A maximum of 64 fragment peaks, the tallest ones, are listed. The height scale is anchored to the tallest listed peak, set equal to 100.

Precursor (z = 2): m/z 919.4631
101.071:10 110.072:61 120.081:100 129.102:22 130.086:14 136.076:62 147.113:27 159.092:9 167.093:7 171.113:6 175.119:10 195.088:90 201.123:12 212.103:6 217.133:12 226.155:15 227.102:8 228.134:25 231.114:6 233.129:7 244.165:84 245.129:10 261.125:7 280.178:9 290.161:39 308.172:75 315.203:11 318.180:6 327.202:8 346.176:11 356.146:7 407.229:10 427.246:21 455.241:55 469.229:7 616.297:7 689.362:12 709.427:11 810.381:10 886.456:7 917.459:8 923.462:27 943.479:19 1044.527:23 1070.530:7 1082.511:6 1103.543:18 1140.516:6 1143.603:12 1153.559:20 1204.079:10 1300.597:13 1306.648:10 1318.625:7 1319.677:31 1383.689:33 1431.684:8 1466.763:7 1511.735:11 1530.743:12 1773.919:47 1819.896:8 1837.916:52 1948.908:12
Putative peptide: HGIFPEEIFTM[Oxidation]LYPK - confident
PTMs: oxidation on M11 | Mass error: -0.2 ppm | Explained intensity: 72% | Bond coverage: 10 of 14 | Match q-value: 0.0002 | From protein: ATP synthase subunit b (atp5pb, Q5XJJ3) | Neutral mass: 1836.912 Da | Order taken from the database: H1-G2, P5-E7, T10-M11
Ions assigned:
101.071 10 none
110.072 61 Imm-H
120.081 100 Imm-F
129.102 22 y1-H2O
130.086 14 y1-NH3
136.076 62 Imm-Y
147.113 27 y1
159.092 9 none
167.093 7 a2
171.113 6 int. GI
175.119 10 none
195.088 90 b2
201.123 12 none
212.103 6 none
217.133 12 int. FP-CO
226.155 15 y2-H2O
227.102 8 int. PE
228.134 25 none
231.114 6 none
233.129 7 none
244.165 84 y2
245.129 10 int. FP
261.125 7 int. M[Oxidation]L
280.178 9 a3
290.161 39 b3-H2O
308.172 75 b3
315.203 11 none
318.180 6 int. GIF
327.202 8 none
346.176 11 none
356.146 7 int. PEE
407.229 10 y3
427.246 21 a4
455.241 55 b4
469.229 7 int. PEEI
616.297 7 int. PEEIF
689.362 12 none
709.427 11 none
810.381 10 b7
886.456 7 none
917.459 8 none
923.462 27 b8
943.479 19 none
1044.527 23 none
1070.530 7 b9
1082.511 6 none
1103.543 18 none
1140.516 6 none
1143.603 12 none
1153.559 20 b10-H2O
1204.079 10 none
1300.597 13 b11-H2O
1306.648 10 none
1318.625 7 b11
1319.677 31 none
1383.689 33 y11
1431.684 8 none
1466.763 7 y12-CH4SO
1511.735 11 none
1530.743 12 y12
1773.919 47 none
1819.896 8 none
1837.916 52 precursor
1948.908 12 none

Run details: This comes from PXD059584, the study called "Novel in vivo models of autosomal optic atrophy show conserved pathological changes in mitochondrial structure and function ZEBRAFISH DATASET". Organism: Danio rerio. The study tests how loss of Opa1, the gene behind autosomal optic atrophy, affects mitochondrial proteins in vivo, using zebrafish opa1 crispant larvae. Heads of opa1 crispant and buffer-injected control larvae at about 123 hours post fertilisation were compared by label-free proteomics. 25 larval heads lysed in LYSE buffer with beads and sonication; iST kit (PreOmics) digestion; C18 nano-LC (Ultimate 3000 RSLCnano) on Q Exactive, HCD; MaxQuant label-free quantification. Recorded for this sample: material: larval heads. Cleaved with trypsin. Instrument = Q Exactive. Peaks come from MaxQuant's processed lists, in which most multiply charged fragments are given as 1+.